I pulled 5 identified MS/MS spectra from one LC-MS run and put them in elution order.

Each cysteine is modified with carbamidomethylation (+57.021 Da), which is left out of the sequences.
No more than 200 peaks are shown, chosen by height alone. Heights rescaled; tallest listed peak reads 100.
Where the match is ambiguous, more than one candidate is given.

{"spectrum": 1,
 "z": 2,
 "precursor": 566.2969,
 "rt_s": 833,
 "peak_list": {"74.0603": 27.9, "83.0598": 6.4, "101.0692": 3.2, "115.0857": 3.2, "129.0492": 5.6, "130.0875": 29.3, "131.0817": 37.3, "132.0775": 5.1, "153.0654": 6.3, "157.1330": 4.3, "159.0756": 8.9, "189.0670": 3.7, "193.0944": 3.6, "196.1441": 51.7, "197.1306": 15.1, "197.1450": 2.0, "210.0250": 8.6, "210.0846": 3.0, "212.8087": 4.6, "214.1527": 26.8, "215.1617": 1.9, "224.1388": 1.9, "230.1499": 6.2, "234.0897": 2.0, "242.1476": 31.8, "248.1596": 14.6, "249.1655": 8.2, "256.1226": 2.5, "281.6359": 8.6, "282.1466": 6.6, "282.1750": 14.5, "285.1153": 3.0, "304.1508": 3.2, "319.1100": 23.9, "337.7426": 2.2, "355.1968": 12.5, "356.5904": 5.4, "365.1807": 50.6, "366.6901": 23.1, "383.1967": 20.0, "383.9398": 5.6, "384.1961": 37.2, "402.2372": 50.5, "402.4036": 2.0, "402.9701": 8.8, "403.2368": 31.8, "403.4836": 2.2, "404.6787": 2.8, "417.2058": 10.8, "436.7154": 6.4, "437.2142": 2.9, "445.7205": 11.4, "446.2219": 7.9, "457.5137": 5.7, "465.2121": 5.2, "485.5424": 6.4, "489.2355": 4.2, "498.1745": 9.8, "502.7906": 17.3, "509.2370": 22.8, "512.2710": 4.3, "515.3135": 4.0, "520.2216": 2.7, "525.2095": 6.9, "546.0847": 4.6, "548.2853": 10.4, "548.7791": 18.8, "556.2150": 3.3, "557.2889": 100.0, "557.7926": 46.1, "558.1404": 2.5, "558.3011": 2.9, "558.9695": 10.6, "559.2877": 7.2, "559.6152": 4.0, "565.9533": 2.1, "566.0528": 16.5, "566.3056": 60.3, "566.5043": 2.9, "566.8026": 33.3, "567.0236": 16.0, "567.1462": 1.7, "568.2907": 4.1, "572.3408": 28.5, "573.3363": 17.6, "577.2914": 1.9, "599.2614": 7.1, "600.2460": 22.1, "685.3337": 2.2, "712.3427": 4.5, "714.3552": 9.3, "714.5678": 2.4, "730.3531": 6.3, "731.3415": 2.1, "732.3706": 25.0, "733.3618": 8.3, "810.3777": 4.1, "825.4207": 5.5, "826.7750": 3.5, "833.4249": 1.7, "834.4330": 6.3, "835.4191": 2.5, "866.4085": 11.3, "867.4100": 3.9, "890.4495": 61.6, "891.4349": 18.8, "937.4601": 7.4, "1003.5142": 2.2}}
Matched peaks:
248.1596	y2
402.2372	y4
515.3135	y5
572.3408	y6
732.3706	y7
366.6901	y7^2+
833.4249	y8
417.2058	y8^2+
890.4495	y9
445.7205	y9^2+
1003.5142	y10
242.1476	b2
730.3531	b7
130.0875	y1-NH3
230.1499	y2-H2O
714.3552	y7-H2O
436.7154	y9-H2O^2+
224.1388	b2-H2O
282.1466	b3-NH3
383.1967	b4-NH3
599.2614	b6-H2O
600.2460	b6-NH3
712.3427	b7-H2O
810.3777	b8-NH3
866.4085	b9-H2O
101.0692	a1
214.1527	a2
557.2889	p-H2O^2+
131.0817	int(GT-CO)
159.0756	int(GT)
74.0603	immonium T
437.2142	y9-H2O^2+ isotope
446.2219	y9^2+ isotope
557.7926	p-H2O^2+ isotope
867.4100	b9-H2O isotope
Plausible peptides:
#1 QIGTCGLPGTK (99%)
Molecular formula: C47H82N14O16S | Monoisotopic mass: 1130.5754 Da | Mass error: +3.4 ppm | Neutral mass: 1130.579 Da | Stretches of unproven order: P8-G9, T10-K11

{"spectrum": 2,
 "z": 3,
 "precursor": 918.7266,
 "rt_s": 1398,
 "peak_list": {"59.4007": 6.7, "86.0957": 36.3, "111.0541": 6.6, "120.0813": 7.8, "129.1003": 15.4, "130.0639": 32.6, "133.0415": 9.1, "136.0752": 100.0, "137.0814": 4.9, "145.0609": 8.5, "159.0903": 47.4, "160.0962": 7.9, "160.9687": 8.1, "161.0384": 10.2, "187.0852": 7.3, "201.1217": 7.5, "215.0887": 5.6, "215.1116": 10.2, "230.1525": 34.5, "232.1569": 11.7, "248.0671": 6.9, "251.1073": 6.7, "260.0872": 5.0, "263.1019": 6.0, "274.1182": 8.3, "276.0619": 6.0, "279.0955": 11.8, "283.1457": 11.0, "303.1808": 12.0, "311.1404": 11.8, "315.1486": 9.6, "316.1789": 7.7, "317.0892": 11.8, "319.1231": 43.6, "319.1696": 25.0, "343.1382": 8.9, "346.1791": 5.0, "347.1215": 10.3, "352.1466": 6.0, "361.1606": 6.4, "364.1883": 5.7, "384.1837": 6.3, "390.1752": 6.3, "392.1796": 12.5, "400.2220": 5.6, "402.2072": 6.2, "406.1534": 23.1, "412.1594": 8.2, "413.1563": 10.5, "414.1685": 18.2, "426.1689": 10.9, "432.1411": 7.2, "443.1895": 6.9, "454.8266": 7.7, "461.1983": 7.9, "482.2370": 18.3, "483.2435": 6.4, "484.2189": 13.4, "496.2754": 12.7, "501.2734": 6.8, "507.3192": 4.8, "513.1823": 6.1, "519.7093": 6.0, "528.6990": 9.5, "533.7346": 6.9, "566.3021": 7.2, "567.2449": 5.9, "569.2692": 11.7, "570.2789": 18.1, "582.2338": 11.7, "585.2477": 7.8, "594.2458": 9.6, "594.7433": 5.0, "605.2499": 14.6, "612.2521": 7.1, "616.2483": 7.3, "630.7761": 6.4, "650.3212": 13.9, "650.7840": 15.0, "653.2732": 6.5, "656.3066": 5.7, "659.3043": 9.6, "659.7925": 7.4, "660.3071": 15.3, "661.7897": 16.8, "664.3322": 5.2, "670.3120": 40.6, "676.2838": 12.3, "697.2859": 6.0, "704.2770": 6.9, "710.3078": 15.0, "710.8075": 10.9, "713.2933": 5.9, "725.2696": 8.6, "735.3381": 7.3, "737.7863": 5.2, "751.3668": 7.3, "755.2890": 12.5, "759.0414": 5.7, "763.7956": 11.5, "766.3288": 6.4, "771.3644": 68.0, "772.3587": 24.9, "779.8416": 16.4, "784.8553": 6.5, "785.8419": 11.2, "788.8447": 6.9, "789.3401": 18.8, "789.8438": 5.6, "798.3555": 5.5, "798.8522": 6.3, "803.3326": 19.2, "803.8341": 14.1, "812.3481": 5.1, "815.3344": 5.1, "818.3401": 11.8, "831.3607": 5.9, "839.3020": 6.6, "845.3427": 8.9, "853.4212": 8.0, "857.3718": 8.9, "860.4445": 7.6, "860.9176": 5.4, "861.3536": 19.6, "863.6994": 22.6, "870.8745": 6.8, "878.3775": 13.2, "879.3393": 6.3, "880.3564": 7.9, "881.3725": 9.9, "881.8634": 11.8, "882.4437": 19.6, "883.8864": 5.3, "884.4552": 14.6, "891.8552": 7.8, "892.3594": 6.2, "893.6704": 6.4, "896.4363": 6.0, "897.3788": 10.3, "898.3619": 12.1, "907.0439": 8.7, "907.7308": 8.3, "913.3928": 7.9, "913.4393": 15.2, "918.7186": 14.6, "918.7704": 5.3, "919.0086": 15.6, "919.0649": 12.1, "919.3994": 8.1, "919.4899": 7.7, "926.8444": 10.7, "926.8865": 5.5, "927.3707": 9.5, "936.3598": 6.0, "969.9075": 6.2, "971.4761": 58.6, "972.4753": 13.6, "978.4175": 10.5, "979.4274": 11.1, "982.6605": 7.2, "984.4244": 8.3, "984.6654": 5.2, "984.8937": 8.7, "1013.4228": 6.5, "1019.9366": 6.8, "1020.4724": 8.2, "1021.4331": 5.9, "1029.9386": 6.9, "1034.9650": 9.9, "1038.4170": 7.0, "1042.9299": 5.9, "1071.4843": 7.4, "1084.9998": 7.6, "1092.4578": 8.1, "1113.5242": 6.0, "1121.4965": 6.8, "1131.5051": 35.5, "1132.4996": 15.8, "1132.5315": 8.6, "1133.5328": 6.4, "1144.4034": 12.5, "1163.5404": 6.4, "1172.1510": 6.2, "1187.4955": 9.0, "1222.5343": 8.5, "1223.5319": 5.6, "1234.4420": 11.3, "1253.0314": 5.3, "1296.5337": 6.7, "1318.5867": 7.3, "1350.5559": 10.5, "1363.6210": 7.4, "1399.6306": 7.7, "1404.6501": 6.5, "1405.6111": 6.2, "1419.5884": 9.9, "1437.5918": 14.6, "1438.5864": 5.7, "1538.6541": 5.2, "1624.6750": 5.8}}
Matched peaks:
319.1696	y3
482.2370	y4
569.2692	y5
670.3120	y6
771.3644	y7
884.4552	y8
971.4761	y9
1131.5051	y10
659.3043	y11^2+
1084.9998	y19^2+
1222.5343	y21^2+
311.1404	b2
426.1689	b3
815.3344	b6
1187.4955	b10
594.2458	b10^2+
1350.5559	b11
1437.5918	b12
812.3481	b13^2+
1042.9299	b17^2+
215.1116	y2-NH3
650.7840	y11-NH3^2+
528.6990	b9-H2O^2+
585.2477	b10-H2O^2+
1419.5884	b12-H2O
710.3078	b12-H2O^2+
803.3326	b13-H2O^2+
926.8865	b15-H2O^2+
927.3707	b15-NH3^2+
1253.0314	b21-H2O^2+
283.1457	a2
145.0609	int(GS)
201.1217	int(SL)
260.0872	int(DGS)
263.1019	int(FD)
274.1182	int(SW)
346.1791	int(SLY-H2O)
364.1883	int(SLY)
86.0957	immonium L/I
120.0813	immonium F
133.0415	immonium C(cam)
136.0752	immonium Y
159.0903	immonium W
483.2435	y4 isotope
594.7433	b10^2+ isotope
710.8075	b12-H2O^2+ isotope
803.8341	b13-H2O^2+ isotope
972.4753	y9 isotope
1132.4996	y10 isotope
1438.5864	b12 isotope
Plausible peptides:
#1 YFDCTKDGSLYSWCSLTTSYSGR (90%)
Molecular formula: C120H172N30O41S2 | Monoisotopic mass: 2753.1738 Da | Mass error: -5.7 ppm | Neutral mass: 2753.158 Da | Stretches of unproven order: Y1-F2, T5-K6, D7-L10, S21-R23

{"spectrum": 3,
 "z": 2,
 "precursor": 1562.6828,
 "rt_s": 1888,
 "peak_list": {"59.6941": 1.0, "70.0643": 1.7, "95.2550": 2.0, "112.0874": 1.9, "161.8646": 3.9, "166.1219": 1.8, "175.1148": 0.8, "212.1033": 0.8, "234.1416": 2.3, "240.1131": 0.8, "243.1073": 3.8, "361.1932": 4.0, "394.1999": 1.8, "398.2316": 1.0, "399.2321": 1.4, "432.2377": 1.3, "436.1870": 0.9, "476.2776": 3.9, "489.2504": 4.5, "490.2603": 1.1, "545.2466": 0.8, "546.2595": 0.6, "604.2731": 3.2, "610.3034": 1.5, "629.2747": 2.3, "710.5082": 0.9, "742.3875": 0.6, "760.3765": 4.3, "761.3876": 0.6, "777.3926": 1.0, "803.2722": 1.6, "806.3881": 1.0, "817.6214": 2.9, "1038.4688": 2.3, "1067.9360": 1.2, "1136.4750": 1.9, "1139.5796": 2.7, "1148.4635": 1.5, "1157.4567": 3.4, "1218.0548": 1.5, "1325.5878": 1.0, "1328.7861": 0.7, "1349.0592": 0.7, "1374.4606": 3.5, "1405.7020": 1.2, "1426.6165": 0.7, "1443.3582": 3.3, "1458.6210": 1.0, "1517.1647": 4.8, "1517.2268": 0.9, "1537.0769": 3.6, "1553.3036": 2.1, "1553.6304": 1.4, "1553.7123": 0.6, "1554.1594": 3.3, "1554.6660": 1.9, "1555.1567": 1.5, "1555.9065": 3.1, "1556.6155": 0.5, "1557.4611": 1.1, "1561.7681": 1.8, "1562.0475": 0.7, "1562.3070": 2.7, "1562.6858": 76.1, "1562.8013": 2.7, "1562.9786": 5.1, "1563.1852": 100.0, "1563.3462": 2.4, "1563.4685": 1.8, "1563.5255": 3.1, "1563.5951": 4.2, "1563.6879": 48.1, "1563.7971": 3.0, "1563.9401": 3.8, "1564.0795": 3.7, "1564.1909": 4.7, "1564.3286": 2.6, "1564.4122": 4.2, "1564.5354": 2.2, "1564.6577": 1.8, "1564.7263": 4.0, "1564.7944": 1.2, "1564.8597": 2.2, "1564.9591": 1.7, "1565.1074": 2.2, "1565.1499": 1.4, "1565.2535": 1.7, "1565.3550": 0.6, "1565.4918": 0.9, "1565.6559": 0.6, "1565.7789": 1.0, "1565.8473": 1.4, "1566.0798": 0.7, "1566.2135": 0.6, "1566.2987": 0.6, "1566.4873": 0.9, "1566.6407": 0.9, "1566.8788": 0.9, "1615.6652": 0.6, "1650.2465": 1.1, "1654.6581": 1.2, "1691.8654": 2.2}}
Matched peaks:
175.1148	y1
361.1932	y2
432.2377	y3
489.2504	y4
604.2731	y5
760.3765	y6
1038.4688	y8
1325.5878	y11
1067.9360	y17^2+
742.3875	y6-H2O
1136.4750	y9-NH3
1654.6581	y14-NH3
1553.7123	p-H2O^2+
1554.1594	p-NH3^2+
1554.6660	p-NH3^2+ isotope
1555.1567	p-NH3^2+ 2nd isotope
Plausible peptides:
#1 CTTAGSLLWNYWCSVTADYDRDGAWR (90%)
Molecular formula: C137H194N38O43S2 | Monoisotopic mass: 3123.3603 Da | Mass error: -3.0 ppm | Neutral mass: 3123.351 Da | Stretches of unproven order: C1-W9, N10-V15, T16-D18, Y19-D20

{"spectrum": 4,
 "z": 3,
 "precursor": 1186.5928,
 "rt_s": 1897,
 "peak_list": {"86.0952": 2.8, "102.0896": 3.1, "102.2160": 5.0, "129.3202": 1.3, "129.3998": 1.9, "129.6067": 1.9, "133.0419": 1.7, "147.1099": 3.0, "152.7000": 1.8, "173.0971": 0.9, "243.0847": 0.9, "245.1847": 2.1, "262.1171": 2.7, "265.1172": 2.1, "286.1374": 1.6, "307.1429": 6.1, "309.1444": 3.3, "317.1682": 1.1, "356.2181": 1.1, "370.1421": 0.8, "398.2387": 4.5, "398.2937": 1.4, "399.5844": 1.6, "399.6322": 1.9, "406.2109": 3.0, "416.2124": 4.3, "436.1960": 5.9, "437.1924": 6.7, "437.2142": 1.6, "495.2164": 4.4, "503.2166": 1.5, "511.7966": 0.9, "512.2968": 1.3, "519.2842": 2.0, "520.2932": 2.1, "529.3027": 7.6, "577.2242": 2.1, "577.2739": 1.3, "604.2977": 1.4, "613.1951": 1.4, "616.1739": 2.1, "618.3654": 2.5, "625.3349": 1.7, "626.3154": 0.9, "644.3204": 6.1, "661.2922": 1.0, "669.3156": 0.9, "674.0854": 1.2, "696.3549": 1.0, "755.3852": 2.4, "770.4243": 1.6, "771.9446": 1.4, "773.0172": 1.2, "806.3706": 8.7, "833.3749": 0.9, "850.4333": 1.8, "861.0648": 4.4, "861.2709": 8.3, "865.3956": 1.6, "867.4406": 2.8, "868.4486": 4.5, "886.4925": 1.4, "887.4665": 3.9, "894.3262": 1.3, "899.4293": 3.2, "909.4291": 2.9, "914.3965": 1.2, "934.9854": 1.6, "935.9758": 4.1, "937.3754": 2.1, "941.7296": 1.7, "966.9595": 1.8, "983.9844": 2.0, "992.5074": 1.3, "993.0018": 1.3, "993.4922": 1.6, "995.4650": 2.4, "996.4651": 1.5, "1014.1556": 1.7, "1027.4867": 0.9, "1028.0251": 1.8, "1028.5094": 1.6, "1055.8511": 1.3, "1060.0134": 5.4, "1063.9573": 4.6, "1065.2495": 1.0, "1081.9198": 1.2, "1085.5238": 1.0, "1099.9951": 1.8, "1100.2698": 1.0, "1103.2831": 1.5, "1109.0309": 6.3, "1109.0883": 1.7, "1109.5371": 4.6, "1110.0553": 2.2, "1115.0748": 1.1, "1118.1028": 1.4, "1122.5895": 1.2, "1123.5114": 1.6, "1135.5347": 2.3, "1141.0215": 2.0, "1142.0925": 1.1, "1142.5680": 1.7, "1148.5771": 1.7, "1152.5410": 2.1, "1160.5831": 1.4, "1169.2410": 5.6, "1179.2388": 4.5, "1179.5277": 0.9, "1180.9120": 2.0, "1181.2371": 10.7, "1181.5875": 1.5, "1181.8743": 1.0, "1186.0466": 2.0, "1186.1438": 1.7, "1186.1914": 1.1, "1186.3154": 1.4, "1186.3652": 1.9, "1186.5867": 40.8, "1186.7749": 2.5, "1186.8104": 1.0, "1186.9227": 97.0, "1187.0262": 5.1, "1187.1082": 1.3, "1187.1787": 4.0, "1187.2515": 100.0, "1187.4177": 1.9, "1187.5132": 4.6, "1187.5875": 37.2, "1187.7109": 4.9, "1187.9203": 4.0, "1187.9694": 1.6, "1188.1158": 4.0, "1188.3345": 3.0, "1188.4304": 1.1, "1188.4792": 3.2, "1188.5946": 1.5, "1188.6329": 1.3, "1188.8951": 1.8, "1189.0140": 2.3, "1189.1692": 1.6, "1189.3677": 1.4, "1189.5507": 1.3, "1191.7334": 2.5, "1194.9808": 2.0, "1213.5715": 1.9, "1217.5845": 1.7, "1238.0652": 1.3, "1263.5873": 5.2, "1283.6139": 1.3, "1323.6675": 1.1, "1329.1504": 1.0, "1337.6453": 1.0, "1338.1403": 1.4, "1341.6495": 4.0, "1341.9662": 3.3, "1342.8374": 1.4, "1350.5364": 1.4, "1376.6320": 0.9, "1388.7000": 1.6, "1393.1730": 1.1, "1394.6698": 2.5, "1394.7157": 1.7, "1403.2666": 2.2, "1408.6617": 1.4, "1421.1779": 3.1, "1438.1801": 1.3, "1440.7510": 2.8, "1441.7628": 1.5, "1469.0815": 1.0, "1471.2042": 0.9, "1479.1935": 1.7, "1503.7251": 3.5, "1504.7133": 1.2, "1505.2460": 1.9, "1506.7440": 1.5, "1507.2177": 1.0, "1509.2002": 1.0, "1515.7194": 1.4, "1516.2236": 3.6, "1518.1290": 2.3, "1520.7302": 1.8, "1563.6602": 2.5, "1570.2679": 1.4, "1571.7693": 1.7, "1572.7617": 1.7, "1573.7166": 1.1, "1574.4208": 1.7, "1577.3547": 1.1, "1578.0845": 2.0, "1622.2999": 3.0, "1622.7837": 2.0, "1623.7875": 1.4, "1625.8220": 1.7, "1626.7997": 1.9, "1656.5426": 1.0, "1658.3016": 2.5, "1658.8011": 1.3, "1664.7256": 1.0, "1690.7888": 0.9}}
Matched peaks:
147.1099	y1
307.1429	y2
406.2109	y3
519.2842	y4
618.3654	y5
1440.7510	y12
1625.8220	y14
934.9854	y16^2+
992.5074	y17^2+
1028.0251	y18^2+
1085.5238	y19^2+
1263.5873	y22^2+
1571.7693	y27^2+
1622.2999	y28^2+
416.2124	b4
529.3027	b5
644.3204	b6
1160.5831	b10
1388.7000	b12
1503.7251	b13
909.4291	b16^2+
966.9595	b17^2+
995.4650	b18^2+
1109.0309	b20^2+
1152.5410	b21^2+
1421.1779	b25^2+
1323.6675	y11-H2O
983.9844	y17-NH3^2+
626.3154	b6-H2O
867.4406	b8-H2O
868.4486	b8-NH3
1142.5680	b10-H2O
1217.5845	b22-NH3^2+
1180.9120	p-NH3^3+
1186.5867	p^3+
86.0952	immonium L/I
133.0419	immonium C(cam)
993.0018	y17^2+ isotope
1109.5371	b20^2+ isotope
1186.9227	p^3+ isotope
1441.7628	y12 isotope
Plausible peptides:
#1 DKATIDQIFQDLDADKDGQVSFNEFVVLVCK (99%)
Molecular formula: C157H245N39O53S | Monoisotopic mass: 3556.7396 Da | Mass error: +4.8 ppm | Neutral mass: 3556.757 Da | Stretches of unproven order: D1-A3, Q7-F9, D11-L12, F22-F25

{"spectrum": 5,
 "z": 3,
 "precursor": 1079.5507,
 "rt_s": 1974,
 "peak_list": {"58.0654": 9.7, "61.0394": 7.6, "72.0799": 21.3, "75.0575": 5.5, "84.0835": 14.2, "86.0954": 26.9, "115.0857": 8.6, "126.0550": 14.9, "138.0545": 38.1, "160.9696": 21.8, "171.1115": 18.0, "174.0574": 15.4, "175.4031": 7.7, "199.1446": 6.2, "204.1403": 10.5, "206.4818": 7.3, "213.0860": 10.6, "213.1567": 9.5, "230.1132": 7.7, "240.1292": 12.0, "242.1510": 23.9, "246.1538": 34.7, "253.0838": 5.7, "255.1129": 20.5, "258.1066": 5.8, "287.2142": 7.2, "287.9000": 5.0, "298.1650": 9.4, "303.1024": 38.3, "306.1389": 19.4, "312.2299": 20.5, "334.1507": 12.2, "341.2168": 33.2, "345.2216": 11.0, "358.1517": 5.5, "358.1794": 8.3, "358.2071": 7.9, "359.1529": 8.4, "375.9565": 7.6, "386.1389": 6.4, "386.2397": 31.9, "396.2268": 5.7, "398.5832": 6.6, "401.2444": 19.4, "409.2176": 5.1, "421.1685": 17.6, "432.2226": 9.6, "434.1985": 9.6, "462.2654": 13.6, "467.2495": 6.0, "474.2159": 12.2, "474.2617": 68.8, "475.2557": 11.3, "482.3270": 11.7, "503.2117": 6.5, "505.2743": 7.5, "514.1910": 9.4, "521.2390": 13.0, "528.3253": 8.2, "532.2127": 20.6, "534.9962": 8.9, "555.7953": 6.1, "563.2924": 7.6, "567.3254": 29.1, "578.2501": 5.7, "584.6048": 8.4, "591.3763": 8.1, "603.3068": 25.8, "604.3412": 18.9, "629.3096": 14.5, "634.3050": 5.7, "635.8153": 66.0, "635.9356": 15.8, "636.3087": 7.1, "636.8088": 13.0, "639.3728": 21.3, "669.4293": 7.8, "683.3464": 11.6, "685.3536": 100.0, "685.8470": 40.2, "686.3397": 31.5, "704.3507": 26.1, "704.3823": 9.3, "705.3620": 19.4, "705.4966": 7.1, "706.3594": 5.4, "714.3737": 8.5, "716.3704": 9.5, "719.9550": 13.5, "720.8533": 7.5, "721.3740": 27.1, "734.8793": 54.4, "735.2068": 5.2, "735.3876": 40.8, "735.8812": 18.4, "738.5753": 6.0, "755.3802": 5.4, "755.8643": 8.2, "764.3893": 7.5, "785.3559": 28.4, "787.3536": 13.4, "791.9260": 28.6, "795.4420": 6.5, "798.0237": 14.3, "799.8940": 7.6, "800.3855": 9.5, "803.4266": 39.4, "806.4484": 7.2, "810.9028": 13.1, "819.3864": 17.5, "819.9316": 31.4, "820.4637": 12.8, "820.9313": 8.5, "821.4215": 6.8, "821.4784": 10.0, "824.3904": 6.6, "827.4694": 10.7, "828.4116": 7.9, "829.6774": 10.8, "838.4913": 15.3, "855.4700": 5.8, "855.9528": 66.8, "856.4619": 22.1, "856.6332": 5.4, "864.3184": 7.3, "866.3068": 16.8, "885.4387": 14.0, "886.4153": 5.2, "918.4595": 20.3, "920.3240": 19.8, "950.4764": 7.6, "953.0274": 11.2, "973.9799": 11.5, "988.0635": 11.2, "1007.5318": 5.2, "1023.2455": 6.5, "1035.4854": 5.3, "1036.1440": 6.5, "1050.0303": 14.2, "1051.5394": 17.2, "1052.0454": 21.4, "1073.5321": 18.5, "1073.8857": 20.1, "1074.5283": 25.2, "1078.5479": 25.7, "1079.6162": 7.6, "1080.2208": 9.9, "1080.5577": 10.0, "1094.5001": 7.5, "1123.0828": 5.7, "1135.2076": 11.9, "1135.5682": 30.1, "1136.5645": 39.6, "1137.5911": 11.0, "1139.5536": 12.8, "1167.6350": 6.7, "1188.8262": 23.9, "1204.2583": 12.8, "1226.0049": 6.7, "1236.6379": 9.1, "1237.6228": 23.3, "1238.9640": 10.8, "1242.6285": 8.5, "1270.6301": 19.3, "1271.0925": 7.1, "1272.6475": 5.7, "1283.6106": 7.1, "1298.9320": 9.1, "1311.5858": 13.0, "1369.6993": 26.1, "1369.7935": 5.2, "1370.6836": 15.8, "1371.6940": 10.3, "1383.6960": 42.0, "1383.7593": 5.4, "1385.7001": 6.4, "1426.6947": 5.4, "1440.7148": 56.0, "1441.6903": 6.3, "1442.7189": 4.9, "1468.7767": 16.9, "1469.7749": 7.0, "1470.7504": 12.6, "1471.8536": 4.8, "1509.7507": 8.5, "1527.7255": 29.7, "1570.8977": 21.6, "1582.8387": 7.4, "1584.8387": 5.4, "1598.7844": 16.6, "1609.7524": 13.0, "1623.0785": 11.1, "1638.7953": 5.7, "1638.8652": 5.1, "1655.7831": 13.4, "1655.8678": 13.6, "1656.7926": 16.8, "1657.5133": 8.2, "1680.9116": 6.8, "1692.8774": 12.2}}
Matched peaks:
246.1538	y2
345.2216	y3
474.2617	y4
603.3068	y5
704.3507	y6
803.4266	y7
950.4764	y8
1135.5682	y10
1236.6379	y11
1383.6960	y12
1440.7148	y13
720.8533	y13^2+
1527.7255	y14
1598.7844	y15
799.8940	y15^2+
1655.7831	y16
828.4116	y16^2+
174.0574	b1
303.1024	b2
532.2127	b4
785.3559	b6
1270.6301	b10
635.8153	b10^2+
1369.6993	b11
685.3536	b11^2+
1468.7767	b12
734.8793	b12^2+
1638.8652	b14
819.9316	b14^2+
855.4700	b15^2+
1051.5394	b19^2+
686.3397	y6-H2O
683.3464	y12-H2O^2+
1509.7507	y14-H2O
755.3802	y14-H2O^2+
755.8643	y14-NH3^2+
1638.7953	y16-NH3
819.3864	y16-H2O^2+
386.1389	b3-H2O
514.1910	b4-H2O
1692.8774	b15-NH3
918.4595	b17-H2O^2+
1242.6285	a10
1073.5321	p-H2O^3+
1073.8857	p-NH3^3+
171.1115	int(LG)
199.1446	int(VV)
230.1132	int(TQ)
242.1510	int(QL)
312.2299	int(LVV)
341.2168	int(QLV)
359.1529	int(ETQ)
432.2226	int(GQFV)
72.0799	immonium V
86.0954	immonium L/I
735.3876	b12^2+ isotope
1052.0454	b19^2+ isotope
1136.5645	y10 isotope
1469.7749	b12 isotope
1656.7926	y16 isotope
Plausible peptides:
#1 (ac)-METQPRPFQLVVLGASGFTGQFVTEEVAR (99%)
Molecular formula: C145H226N38O44S | Monoisotopic mass: 3235.6336 Da | Mass error: -1.0 ppm | Neutral mass: 3235.630 Da | Stretches of unproven order: T3-Q4, P5-R6, P7-L10, G20-Q21, A28-R29

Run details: The specimen is from Equus caballus. Experimental condition: material: spermatozoa; method: reversed-phase UHPLC, positive ESI, Q-TOF, auto MS/MS, label-free. The digestion used trypsin. Note that fragmentation was by CID.